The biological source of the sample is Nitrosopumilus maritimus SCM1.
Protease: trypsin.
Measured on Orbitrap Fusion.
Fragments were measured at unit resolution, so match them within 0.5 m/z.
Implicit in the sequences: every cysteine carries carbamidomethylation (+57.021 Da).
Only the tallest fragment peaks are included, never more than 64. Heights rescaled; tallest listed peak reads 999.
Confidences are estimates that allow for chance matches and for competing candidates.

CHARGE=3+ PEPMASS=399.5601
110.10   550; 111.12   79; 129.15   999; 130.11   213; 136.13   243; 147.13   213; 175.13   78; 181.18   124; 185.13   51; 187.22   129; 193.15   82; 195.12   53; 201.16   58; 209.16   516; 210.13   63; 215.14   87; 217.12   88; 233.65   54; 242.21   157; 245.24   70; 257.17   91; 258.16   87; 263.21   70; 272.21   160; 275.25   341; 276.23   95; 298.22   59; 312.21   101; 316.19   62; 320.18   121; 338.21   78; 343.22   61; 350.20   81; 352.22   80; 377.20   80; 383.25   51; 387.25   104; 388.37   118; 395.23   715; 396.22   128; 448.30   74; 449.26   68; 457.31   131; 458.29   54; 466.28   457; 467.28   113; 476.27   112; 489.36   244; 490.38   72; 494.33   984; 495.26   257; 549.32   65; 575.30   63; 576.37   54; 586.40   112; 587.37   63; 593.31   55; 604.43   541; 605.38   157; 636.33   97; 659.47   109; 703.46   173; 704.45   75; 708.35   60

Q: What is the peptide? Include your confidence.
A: {"HAEGVVDTLKK": "near certain, 99%"}

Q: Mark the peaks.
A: 129.15 is y1-H2O; 494.33 is b5; 395.23 is b4; 110.10 is imm H; 604.43 is y5; 209.16 is b2; 275.25 is y2; 495.26 is b5 isotope; 489.36 is y4; 147.13 is y1; 703.46 is y6; 605.38 is y5 isotope; 396.22 is b4 isotope; 181.18 is a2; 320.18 is b3-H2O; 388.37 is y3; 586.40 is y5-H2O; 476.27 is b5-H2O; 377.20 is b4-H2O; 352.22 is y6 2+; 338.21 is b3; 704.45 is y6 isotope; 490.38 is y4 isotope; 245.24 is y4 2+; 575.30 is b6-H2O; 708.35 is b7; 593.31 is b6

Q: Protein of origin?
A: Succinate--CoA ligase (ADP-forming) (Nmar_1123, A9A4P1), residues 159 to 169.

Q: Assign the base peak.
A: For m/z 129.15, the assignment is y1-H2O: the last residue (K), charge 1+ after loss of water.

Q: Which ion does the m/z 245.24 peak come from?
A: m/z 245.24, ion y4 2+, the last 4 residues (TLKK), charge 2+.